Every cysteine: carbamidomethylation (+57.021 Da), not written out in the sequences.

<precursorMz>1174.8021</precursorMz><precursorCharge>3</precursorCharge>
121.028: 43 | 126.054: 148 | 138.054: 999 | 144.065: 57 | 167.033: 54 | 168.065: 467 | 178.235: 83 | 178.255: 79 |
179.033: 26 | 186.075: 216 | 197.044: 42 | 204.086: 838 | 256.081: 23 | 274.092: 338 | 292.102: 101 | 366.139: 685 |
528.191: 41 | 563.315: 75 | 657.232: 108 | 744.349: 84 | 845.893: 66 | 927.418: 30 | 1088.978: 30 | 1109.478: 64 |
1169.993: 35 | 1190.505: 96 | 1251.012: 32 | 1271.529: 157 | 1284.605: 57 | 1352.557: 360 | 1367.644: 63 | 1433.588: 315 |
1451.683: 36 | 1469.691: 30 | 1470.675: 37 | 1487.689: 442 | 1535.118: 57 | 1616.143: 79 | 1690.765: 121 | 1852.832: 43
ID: unassigned

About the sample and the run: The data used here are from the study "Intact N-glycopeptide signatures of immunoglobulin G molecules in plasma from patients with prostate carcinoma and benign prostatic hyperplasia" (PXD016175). The sample under study is from Homo sapiens. Experimental condition: material: blood plasma, purified IgG; clinical group: prostate carcinoma; extract: HILIC N-glycopeptide enrichment. Cleaved with trypsin. Run on Orbitrap Fusion Lumos, fragmented with HCD.